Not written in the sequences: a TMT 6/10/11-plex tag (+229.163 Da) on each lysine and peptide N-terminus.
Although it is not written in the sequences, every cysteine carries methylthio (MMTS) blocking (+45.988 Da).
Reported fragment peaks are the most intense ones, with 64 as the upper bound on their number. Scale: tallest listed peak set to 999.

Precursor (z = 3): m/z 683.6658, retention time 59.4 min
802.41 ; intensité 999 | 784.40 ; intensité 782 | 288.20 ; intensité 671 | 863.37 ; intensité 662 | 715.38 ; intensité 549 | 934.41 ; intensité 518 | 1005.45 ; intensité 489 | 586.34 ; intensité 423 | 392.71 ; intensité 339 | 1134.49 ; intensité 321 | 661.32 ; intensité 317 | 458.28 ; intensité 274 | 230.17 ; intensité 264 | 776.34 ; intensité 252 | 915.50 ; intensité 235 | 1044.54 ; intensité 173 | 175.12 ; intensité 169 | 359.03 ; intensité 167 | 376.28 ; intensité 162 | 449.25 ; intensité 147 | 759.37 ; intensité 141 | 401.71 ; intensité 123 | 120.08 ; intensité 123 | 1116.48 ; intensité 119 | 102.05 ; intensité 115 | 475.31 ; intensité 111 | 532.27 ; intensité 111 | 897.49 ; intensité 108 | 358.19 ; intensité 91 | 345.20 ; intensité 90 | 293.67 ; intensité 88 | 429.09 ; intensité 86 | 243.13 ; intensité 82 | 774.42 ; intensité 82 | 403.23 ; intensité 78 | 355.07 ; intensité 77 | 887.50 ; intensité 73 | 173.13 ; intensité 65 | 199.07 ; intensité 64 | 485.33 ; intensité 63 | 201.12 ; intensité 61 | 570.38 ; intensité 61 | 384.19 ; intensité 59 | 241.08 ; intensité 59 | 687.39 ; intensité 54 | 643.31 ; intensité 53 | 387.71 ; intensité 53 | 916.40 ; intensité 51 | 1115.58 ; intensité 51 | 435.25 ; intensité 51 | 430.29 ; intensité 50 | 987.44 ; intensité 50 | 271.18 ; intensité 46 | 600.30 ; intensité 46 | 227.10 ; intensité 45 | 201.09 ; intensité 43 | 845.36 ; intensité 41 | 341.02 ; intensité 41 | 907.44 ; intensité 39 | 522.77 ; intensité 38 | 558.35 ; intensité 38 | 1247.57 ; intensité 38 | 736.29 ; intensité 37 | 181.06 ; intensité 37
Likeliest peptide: DLQQ[+0.9840]SIEAASDEEDLR
Confidence in the match: almost certain, 99%
Modifications: deamidation on Q4 | Elemental formula: C81[13C]4H138N21[15N]O36 | Calculated mass: 2047.9749 Da | Explained intensity: 79% | Measured neutral mass: 2047.976 Da | Stretches of unproven order: none
Assigned peaks: 802.41 is b5, 784.40 is b5-H2O, 288.20 is y2, 863.37 is y7, 715.38 is b4, 934.41 is y8, 1005.45 is y9, 586.34 is b3, 1134.49 is y10, 661.32 is y5, 458.28 is b2, 230.17 is whole tag, 776.34 is y6, 915.50 is b6, 1044.54 is b7, 175.12 is y1, 1116.48 is y10-H2O, 102.05 is imm E, 532.27 is y4, 897.49 is b6-H2O, 345.20 is b1, 243.13 is IE internal, 774.42 is a5, 403.23 is y3, 887.50 is a6, 173.13 is SI-CO internal, 201.12 is SI internal, 687.39 is a4, 643.31 is y5-H2O, 916.40 is y8-H2O, 1115.58 is b8, 430.29 is a2, 987.44 is y9-H2O, 271.18 is y2-NH3, 201.09 is EA internal, 845.36 is y7-H2O, 558.35 is a3, 1247.57 is y11

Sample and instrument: The material is from Mus musculus. Recorded for this sample: strain: C57BL/6J; material: quadriceps muscle; extract: TiO2 phosphopeptide enrichment (acetyl-lysine flow-through); sex: male; mixed groups: young, aged, aged + Corylin, pooled reference. Proteolysis: trypsin. MS/MS acquired on Orbitrap Fusion Lumos.